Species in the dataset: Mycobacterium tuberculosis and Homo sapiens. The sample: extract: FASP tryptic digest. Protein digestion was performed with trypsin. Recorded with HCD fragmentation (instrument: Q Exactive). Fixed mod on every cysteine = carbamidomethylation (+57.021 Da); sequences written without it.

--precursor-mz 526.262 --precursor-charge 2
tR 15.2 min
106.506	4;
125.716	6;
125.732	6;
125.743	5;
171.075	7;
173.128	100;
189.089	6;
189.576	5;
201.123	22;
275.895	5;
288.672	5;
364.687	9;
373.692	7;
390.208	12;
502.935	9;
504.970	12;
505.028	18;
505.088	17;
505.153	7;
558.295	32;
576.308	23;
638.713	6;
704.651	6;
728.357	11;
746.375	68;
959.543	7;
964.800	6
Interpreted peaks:
- 576.308: y5
- 201.123: b2
- 746.375: b7
- 558.295: y5-H2O
- 728.357: b7-H2O
- 173.128: a2
Putative peptide: LSGMSNRSSI 35%
Observed mass: 1050.509 Da